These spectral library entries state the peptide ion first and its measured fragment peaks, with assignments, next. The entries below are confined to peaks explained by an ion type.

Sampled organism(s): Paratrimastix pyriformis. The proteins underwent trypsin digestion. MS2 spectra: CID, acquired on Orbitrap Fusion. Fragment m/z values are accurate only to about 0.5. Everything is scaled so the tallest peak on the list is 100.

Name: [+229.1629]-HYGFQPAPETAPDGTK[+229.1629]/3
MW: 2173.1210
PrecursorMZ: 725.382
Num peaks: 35
373.93 17 y5++
409.32 2 y6++
431.97 33 b5++
477.21 2 y2
480.43 13 b6++
515.96 47 b7++
534.32 14 y3
535.42 3 y3 M+1
564.06 11 y9-H2O++ or b8++
572.99 62 y9++
629.11 18 b9++
649.28 5 y4
650.28 2 y4 M+1
657.15 34 y11++
670.58 30 b10-H2O++
679.57 23 b10++
706.12 97 b11-H2O++
715.11 100 b11++
734.30 5 b4
746.43 99 y5
747.58 46 y5 M+1
763.53 2 b12++
817.46 9 y6
818.43 4 y6 M+1
821.24 9 b13++
862.35 24 b5
863.52 17 b5 M+1
900.18 4 b15++
918.45 6 y7
1030.53 29 b7
1031.55 24 b7 M+1
1144.65 23 y9
1145.59 16 y9 M+1
1312.78 2 y11
1428.67 5 b11
Confidence in the match: high, 99%

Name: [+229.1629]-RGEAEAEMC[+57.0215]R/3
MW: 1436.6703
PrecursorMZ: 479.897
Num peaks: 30
158.09 5 y1-NH3
175.23 18 y1
193.69 6 b1++
222.41 6 b2++
286.83 45 b3++
318.14 8 y2-NH3
322.36 17 b4++
335.21 11 y2
386.84 100 b5++
422.37 22 b6++
448.11 22 y3-H2O
466.16 68 y3
467.24 15 y3 M+1
474.13 54 precursor-H2O+++
486.91 48 b7++
543.48 11 b8-H2O++
552.37 55 b8++
555.27 24 b3-NH3
556.33 6 b3-NH3 M+1
577.17 7 y4-H2O
595.19 32 y4
596.21 14 y4 M+1
626.29 25 b4-NH3
627.34 8 b4-NH3 M+1
632.71 24 b9++
666.28 60 y5
667.40 12 y5 M+1
795.33 13 y6
866.19 12 y7
972.49 5 b7
Confidence in the match: high, 99%

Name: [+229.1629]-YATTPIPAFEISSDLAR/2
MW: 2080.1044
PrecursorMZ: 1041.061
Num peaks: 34
359.29 11 y3
365.30 7 a1
393.36 17 b1
436.21 6 a2
464.27 17 b2
537.32 3 a3
547.25 7 b3-H2O
565.30 23 b3
638.35 7 a4
648.25 22 y6
666.32 34 b4
667.30 4 b4 M+1
745.33 5 b5-H2O
761.36 11 y7
848.53 11 a6
876.50 37 b6
890.46 6 y8
1032.13 13 precursor-H2O++
1191.73 7 b9
1192.79 2 b9 M+1
1205.74 60 y11
1206.76 12 y11 M+1
1320.88 10 b10
1415.85 100 y13
1416.79 26 y13 M+1
1433.87 4 b11
1516.97 22 y14
1518.02 6 y14 M+1
1617.91 23 y15
1618.82 6 y15 M+1
1689.07 23 y16
1690.07 4 y16 M+1
1722.87 15 b14
1723.84 5 b14 M+1
Confidence in the match: high, 99%

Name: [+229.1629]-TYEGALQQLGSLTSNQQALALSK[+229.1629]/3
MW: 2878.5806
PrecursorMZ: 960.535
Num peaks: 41
376.35 50 y1
463.27 72 y2
464.31 15 y2 M+1
576.32 49 y3
577.44 13 y3 M+1
623.30 11 b3
647.40 58 y4
648.44 17 y4 M+1
680.39 20 b4
689.40 12 b11++
737.15 24 b12-H2O++
751.28 15 b5
760.48 33 y5
761.44 9 y5 M+1
796.46 25 b13++
831.53 36 y6
864.38 20 b6
865.30 13 b6 M+1
942.62 13 y7-NH3
992.53 17 b7
993.52 11 b7 M+1
1016.25 12 b17-H2O++
1025.33 23 b17++
1061.01 91 b18++
1087.87 11 y8
1120.59 21 b8
1121.55 14 b8 M+1
1153.06 100 b20++
1184.67 9 y9-NH3 or y21-H2O++
1201.53 25 y9
1233.78 36 b9
1234.73 22 b9 M+1
1288.91 15 y10
1289.77 8 y10 M+1
1290.80 12 b10
1389.86 15 y11
1390.85 14 y11 M+1
1490.91 22 b12
1491.94 18 b12 M+1
1591.91 13 b13
1592.86 10 b13 M+1
Confidence in the match: high, 99%